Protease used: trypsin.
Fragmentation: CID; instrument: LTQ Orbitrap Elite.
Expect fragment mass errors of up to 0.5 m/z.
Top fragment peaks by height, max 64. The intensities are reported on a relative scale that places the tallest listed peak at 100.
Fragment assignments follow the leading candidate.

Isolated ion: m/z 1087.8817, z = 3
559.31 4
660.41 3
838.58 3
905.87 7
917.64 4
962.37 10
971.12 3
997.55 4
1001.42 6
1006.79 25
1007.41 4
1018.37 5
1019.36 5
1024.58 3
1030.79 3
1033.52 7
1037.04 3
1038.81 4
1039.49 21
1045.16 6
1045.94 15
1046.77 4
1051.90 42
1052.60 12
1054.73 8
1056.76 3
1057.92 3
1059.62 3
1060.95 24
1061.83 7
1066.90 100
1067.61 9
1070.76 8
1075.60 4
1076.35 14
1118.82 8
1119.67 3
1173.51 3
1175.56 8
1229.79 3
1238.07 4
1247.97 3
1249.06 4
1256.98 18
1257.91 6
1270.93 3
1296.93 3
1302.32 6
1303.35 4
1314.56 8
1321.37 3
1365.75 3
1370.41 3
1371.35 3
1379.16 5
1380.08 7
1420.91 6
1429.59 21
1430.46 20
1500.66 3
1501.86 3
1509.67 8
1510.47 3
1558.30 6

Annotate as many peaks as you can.
y25^3 1006.79, y24^2 1429.59, y21^2 1256.98, y16^2 962.37, y22^2 1314.56, y20^2 1175.56, y9 1054.73, y19^2 1118.82, y5 559.31, y8 917.64, y6 660.41

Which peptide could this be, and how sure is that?
M[Oxidation]PC[Carbamidomethyl]TEDYLSLILNRLC[Carbamidomethyl]VLHEKTPVSEK, probability 99%